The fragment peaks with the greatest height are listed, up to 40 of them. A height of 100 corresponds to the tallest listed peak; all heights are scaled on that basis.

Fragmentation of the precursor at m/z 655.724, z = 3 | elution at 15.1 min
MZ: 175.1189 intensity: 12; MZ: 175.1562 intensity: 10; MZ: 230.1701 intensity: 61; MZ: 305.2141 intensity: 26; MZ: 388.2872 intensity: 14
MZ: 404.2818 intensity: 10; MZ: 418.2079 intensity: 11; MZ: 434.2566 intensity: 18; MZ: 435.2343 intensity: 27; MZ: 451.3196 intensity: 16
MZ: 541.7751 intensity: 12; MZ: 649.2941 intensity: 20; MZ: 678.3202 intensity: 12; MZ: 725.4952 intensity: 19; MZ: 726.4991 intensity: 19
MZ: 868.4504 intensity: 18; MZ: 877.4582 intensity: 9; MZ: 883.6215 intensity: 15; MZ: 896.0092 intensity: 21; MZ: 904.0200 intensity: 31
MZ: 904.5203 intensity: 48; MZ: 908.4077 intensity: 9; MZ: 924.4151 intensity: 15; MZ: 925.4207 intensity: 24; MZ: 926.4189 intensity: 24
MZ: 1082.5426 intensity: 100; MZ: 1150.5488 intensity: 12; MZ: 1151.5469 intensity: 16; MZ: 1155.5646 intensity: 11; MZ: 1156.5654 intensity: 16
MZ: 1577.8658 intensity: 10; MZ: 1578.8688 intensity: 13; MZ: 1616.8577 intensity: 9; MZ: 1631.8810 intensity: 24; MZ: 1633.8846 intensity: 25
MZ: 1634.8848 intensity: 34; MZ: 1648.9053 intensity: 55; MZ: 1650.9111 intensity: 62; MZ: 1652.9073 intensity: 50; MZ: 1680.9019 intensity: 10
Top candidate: (tmtpro)-EYRDVDK(tmtpro)K(tmtpro)
Posterior probability: 95%
Monoisotopic mass: 1964.1513 Da
Matched intensity: 22%
Backbone bonds with an ion: 4 of 7
From protein: Adenylyl cyclase-associated protein 1 (Cap1, Q08163)
Species: Rattus norvegicus
Fragment matches: b6 = 1082.5426 | tag ion = 305.2141 | b4 = 868.4504 | b1 = 434.2566 | y1 = 451.3196 | y2 = 883.6215 | b6(2+) = 541.7751

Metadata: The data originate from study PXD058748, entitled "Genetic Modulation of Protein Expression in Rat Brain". This one is from Rattus norvegicus. Experimental condition: material: whole brain. Protease for the digest: trypsin. The instrument in this experiment was Orbitrap Fusion; ions were fragmented by HCD.